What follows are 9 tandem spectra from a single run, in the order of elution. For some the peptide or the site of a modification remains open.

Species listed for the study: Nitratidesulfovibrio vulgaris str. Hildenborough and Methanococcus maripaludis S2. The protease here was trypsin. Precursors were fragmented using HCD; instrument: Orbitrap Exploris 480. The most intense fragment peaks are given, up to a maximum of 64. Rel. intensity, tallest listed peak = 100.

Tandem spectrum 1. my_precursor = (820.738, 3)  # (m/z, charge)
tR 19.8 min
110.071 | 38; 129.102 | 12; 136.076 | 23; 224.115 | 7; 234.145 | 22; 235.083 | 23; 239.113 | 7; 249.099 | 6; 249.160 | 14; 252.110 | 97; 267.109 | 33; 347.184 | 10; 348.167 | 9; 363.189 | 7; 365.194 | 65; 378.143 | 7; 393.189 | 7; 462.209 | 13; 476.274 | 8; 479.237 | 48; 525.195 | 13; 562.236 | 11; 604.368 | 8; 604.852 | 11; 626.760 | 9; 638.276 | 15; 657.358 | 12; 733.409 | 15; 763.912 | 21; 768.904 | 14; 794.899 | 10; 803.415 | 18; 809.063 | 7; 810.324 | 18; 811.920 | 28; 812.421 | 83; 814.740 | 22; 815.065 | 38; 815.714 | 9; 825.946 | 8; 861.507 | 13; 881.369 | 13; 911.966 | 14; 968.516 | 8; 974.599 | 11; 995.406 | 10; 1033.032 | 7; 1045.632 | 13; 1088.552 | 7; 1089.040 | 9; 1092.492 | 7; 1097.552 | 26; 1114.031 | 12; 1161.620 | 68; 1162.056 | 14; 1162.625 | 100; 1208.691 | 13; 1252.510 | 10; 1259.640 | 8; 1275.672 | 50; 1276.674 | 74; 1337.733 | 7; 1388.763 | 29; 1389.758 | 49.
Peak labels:
234.145	y2
363.189	y3
476.274	y4
604.368	y5
733.409	y6
861.507	y7
974.599	y8
1045.632	y9
1208.691	y10
604.852	y10++
1337.733	y11
825.946	y14++
911.966	y16++
968.516	y17++
1033.032	y18++
1097.552	y19++
1162.056	y20++
267.109	b2
525.195	b4
638.276	b5
810.324	b7
881.369	b8
995.406	b9
562.236	b10++
1252.510	b11
626.760	b11++
1114.031	b19++
129.102	y1-H2O
1088.552	y19-H2O++
1089.040	y19-NH3++
249.099	b2-H2O
378.143	b3-H2O
239.113	a2
814.740	precursor-H2O+++
815.065	precursor-NH3+++
110.071	imm(H)
136.076	imm(Y)
Top hit: HEEELGDANQEYALKEKIESK (0.99)
Cleavages seen: 18 of 20
Taxon: Methanococcus maripaludis
Precursor neutral mass: 2459.192 Da
Order taken from the database: G6-D7, S20-K21
Likely interfering peptide: NHLNPNYELEKLR/2 at m/z 820.43, with b2 252.110, b3 365.194, b4 479.237, y10 1275.672, y11 1388.763

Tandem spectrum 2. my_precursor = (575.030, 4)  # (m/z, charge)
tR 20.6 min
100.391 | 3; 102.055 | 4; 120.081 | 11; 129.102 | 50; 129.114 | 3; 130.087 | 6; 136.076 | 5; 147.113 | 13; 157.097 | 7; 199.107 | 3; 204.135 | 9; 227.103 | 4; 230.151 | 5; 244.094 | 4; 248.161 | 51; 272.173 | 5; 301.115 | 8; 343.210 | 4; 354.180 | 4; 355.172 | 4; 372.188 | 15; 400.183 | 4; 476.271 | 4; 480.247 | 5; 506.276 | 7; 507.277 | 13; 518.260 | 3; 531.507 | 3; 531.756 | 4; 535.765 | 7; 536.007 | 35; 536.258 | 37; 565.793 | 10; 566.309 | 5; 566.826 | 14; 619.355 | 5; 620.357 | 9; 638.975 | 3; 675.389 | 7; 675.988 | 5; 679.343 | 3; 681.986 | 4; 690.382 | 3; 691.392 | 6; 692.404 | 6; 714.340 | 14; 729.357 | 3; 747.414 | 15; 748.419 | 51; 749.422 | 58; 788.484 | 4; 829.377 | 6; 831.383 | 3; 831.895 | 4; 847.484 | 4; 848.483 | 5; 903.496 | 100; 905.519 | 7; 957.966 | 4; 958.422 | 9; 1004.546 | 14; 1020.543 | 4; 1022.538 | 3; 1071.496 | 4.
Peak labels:
147.113	y1
204.135	y2
480.247	y4
829.377	y7
958.422	y8
1071.496	y9
536.258	y9++
679.343	y12++
957.966	y17++
638.975	y17+++
681.986	y18+++
714.340	y19+++
536.007	y19++++
157.097	b2
130.087	y1-NH3
129.102	a2
354.180	internal KEN-H2O
372.188	internal KEN
102.055	imm(E)
120.081	imm(F)
136.076	imm(Y)
Top hit: GVPEGKENEASKIEGYEFEGK (0.99)
Cleavages seen: 10 of 20
Taxon: Methanococcus maripaludis
Precursor neutral mass: 2296.091 Da
Order taken from the database: G1-V2, G5-E9, A10-K12, G15-E17, F18-E19
Likely interfering peptide: IYRIEIDTK/2 at m/z 575.83, with y2 248.161, y4 476.271, b5 675.389, b7 903.496, b8 1004.546

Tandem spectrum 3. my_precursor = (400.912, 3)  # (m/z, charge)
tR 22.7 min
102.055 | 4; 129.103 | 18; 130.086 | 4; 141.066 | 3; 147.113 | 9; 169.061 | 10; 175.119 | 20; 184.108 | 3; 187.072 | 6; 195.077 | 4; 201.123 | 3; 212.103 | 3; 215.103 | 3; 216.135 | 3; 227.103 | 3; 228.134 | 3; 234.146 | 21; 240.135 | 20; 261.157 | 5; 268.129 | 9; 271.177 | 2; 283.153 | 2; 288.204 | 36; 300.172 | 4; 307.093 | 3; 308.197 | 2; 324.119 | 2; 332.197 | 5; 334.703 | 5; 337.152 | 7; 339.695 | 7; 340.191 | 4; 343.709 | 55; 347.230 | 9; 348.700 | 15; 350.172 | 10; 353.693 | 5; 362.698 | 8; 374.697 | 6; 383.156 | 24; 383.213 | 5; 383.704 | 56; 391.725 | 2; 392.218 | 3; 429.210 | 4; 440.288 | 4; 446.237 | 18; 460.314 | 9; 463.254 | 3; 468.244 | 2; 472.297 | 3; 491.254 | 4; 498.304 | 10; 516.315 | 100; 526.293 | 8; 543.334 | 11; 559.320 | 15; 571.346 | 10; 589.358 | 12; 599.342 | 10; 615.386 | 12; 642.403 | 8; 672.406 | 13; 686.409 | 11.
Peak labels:
147.113	y1
261.157	y2
332.197	y3
446.237	y4
559.320	y5
472.297	b4
543.334	b5
642.403	b6
129.103	y1-H2O
130.086	y1-NH3
429.210	y4-NH3
Top hit: MKLVAVLNANK (0.90)
Cleavages seen: 7 of 10
Taxon: Methanococcus maripaludis
Precursor neutral mass: 1199.714 Da
Order taken from the database: M1-V4

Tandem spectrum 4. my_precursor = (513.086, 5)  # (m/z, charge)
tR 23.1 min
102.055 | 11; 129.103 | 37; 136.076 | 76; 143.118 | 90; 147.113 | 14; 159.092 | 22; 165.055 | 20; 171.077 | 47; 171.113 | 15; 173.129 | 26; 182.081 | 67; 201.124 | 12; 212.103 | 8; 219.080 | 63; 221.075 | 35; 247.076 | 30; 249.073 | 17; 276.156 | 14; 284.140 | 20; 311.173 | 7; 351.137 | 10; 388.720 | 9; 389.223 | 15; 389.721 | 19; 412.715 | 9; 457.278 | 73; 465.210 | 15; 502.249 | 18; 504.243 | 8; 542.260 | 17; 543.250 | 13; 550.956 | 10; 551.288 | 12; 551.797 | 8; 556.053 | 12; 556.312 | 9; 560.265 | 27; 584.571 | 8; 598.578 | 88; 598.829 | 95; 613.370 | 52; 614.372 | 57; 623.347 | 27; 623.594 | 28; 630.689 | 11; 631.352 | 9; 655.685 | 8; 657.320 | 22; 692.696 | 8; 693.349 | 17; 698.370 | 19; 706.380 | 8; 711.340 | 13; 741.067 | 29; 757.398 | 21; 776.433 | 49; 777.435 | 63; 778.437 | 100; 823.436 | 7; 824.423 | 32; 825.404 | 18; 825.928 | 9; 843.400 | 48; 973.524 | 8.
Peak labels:
147.113	y1
276.156	y2
502.249	y4
693.349	y11++
757.398	y12++
825.928	y13++
550.956	y13+++
698.370	y17+++
741.067	y18+++
171.113	b2
129.103	y1-H2O
973.524	y16-H2O++
143.118	a2
102.055	imm(E)
551.288	y13+++ M+1
Top hit: AVGIKESLIHKIERNEIEPEEK (0.90)
Cleavages seen: 9 of 21
Taxon: Methanococcus maripaludis
Precursor neutral mass: 2560.394 Da
Order taken from the database: A1-V2, G3-I4, E6-I9, I12-E18, P19-E20

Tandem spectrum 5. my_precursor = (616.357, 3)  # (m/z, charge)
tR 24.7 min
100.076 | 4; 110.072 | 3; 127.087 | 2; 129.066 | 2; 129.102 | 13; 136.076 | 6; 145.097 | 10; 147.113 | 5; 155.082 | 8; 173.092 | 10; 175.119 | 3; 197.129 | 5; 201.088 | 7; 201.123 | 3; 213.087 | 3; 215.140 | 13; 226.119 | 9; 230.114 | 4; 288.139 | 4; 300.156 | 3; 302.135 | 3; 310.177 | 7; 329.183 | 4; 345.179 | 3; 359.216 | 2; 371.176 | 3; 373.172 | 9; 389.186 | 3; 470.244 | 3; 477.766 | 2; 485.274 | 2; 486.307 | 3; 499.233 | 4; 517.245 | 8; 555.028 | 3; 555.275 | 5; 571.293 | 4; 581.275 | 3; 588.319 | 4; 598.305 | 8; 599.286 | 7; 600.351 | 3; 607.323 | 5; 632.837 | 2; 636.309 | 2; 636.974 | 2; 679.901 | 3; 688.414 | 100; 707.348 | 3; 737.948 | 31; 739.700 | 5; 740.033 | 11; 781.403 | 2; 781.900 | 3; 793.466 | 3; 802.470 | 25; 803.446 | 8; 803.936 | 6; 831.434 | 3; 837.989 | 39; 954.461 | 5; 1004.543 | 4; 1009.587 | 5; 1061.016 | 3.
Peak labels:
175.119	y1
486.307	y4
600.351	y5
1009.587	y9
688.414	y12++
737.948	y13++
802.470	y14++
837.989	y15++
173.092	b2
373.172	b4
679.901	y12-NH3++
793.466	y14-H2O++
155.082	b2-H2O
226.119	b3-H2O
145.097	a2
345.179	a4
197.129	internal VP
201.088	internal AE
215.140	internal IT
300.156	internal AEV
302.135	internal TAE
Top hit: ATAEVPLRPNVVNPITR (0.99)
Cleavages seen: 8 of 16
Taxon: Methanococcus maripaludis
Precursor neutral mass: 1846.049 Da
Order taken from the database: A1-T2, P6-R8, P9-V12, P14-T16

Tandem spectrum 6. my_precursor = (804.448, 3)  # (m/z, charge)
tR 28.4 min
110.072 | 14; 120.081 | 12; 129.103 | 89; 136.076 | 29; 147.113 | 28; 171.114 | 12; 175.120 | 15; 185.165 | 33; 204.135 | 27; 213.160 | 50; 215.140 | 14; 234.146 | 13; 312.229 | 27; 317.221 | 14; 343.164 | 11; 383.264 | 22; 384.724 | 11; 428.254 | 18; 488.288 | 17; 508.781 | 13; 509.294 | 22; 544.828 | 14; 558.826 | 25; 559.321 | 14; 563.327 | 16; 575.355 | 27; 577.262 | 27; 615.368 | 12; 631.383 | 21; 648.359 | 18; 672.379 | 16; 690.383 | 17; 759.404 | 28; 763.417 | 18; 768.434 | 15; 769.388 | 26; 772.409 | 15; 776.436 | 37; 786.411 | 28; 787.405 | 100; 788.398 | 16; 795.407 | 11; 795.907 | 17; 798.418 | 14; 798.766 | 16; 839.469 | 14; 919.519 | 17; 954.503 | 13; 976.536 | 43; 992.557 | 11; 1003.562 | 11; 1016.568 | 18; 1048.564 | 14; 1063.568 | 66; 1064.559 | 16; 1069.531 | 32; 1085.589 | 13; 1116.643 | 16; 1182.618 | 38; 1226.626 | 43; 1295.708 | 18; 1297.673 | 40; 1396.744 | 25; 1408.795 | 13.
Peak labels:
147.113	y1
204.135	y2
317.221	y3
631.383	y7
768.434	y8
384.724	y8++
839.469	y9
954.503	y10
1069.531	y11
1182.618	y12
1295.708	y13
648.359	y13++
1408.795	y14
992.557	y19++
1085.589	y21++
428.254	b4
1003.562	b9
1116.643	b10
558.826	b10++
615.368	b11++
129.103	y1-H2O
798.766	precursor-NH3+++
110.072	imm(H)
136.076	imm(Y)
Top hit: KIADKYNAVLILDDAHGTGVLGK (0.99)
Cleavages seen: 13 of 22
Taxon: Methanococcus maripaludis
Precursor neutral mass: 2410.322 Da
Order taken from the database: K1-I2, A3-D4, K5-V9, G17-V20

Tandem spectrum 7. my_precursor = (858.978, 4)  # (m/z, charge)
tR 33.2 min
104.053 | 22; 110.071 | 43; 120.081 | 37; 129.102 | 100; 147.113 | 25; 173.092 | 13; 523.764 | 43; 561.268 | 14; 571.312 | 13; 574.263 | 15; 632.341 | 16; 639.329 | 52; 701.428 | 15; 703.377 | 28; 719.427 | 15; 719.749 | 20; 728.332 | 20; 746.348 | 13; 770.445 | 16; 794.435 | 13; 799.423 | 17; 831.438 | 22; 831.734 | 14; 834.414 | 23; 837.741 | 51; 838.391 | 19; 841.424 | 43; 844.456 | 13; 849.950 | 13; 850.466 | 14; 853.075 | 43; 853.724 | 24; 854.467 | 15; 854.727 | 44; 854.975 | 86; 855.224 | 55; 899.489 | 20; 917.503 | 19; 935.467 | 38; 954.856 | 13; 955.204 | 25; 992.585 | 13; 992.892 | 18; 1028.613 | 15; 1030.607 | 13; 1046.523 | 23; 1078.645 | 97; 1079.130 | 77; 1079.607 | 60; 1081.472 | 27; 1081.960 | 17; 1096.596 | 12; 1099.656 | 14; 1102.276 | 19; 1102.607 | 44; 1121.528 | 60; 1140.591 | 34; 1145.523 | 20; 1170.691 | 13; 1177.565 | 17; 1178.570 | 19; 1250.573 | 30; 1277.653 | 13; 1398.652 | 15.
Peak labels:
147.113	y1
701.428	y6
1028.613	y9
1099.656	y10
1170.691	y11
1078.645	y20++
719.427	y20+++
954.856	y26+++
1102.276	y30+++
571.312	b5
799.423	b7
1140.591	b10
1277.653	b11
639.329	b11++
844.456	b15++
129.102	y1-H2O
854.467	precursor-H2O++++
854.727	precursor-NH3++++
110.071	imm(H)
854.975	precursor-NH3++++ M+1
855.224	precursor-NH3++++ M+2
1102.607	y30+++ M+1
Top hit: KAEELLDQNVHPTIVVKGYQAAAQKAQELLK (0.90)
Cleavages seen: 11 of 30
Precursor neutral mass: 3431.883 Da
Order taken from the database: A2-L5, L6-D7, Q8-V10, P12-V15, V16-Q20, A23-K25, A26-L30
Likely interfering peptide: ATLKENLEM[Oxidation]MFEGETMANNEKK/3 at m/z 858.74, with b2 173.092, y5 632.341, y6 703.377, b7 770.445, y7 834.414, b8 899.489, y8 935.467, b9 1046.523, y10 1121.528, b10 1177.565, y11 1250.573

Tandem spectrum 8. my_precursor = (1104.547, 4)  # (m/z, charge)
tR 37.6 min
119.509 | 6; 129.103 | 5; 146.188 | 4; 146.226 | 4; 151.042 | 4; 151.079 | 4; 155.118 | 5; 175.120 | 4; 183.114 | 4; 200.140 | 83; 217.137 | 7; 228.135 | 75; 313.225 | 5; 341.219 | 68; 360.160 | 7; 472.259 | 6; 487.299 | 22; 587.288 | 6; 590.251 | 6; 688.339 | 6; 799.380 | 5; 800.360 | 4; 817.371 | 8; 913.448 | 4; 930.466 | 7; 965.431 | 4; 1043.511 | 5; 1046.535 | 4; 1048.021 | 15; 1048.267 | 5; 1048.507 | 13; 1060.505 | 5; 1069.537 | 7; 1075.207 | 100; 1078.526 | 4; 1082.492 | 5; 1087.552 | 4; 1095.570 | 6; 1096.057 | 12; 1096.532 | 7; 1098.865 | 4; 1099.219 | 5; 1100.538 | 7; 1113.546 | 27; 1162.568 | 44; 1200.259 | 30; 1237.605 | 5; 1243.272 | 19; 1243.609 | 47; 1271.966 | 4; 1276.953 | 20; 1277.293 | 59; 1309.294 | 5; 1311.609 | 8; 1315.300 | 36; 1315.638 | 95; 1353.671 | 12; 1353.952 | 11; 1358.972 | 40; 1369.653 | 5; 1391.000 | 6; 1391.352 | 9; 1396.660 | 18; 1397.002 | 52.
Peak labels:
175.120	y1
487.299	y4
1075.207	y30+++
1113.546	y31+++
1162.568	y32+++
1200.259	y33+++
1243.272	y34+++
1276.953	y35+++
1315.300	y36+++
1358.972	y37+++
1396.660	y38+++
228.135	b2
341.219	b3
472.259	b4
587.288	b5
688.339	b6
817.371	b7
930.466	b8
1078.526	b30+++
1271.966	b35+++
799.380	b7-H2O
800.360	b7-NH3
913.448	b8-NH3
1060.505	b9-NH3
200.140	a2
313.225	a3
360.160	internal LMD
1243.609	y34+++ M+1
1277.293	y35+++ M+1
1315.638	y36+++ M+1
1397.002	y38+++ M+1
Top hit: NILMDTELFDPATSGVRGATVHGHSLRLDENGMMFDALQR (0.45) or NLLMDTELFDPATSGVRGATVHGHSLRLDENGMMFDALQR (0.45)
Precursor neutral mass: 4414.159 Da

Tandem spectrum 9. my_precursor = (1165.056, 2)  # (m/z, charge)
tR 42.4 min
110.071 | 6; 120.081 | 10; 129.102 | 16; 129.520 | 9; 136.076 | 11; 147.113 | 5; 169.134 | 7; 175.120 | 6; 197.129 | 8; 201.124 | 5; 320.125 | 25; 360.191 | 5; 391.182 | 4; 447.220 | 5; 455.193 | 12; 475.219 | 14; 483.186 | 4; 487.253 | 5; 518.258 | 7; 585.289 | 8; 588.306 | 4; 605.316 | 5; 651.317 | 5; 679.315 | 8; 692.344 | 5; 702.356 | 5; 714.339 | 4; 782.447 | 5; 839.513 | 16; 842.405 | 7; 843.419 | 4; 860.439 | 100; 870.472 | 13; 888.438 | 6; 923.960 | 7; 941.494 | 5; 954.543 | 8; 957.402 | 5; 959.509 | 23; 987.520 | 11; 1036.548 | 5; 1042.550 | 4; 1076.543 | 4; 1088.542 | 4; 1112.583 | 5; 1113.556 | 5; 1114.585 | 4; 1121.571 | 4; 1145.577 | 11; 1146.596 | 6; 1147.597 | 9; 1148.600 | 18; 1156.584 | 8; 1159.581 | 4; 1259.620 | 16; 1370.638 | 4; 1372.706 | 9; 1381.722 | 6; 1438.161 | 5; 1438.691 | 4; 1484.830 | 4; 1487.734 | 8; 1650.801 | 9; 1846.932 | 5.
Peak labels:
147.113	y1
391.182	y3
605.316	y5
692.344	y6
860.439	y8
959.509	y9
1145.577	y10
1259.620	y11
1372.706	y12
1487.734	y13
1650.801	y14
1846.932	y16
923.960	y16++
320.125	b3
483.186	b4
679.315	b6
957.402	b8
129.102	y1-H2O
843.419	y8-NH3
941.494	y9-H2O
455.193	a4
651.317	a6
169.134	internal PV-CO
197.129	internal PV
360.191	internal YPV
475.219	internal DYPV
585.289	internal PASTLD
588.306	internal PVYDI
120.081	imm(F)
136.076	imm(Y)
Top hit: FGDYPVYDINWVPASTLDEK (0.99)
Cleavages seen: 13 of 19
Taxon: Methanococcus maripaludis
Precursor neutral mass: 2328.097 Da
Order taken from the database: F1-D3, P5-V6, P13-A14, T16-L17, D18-E19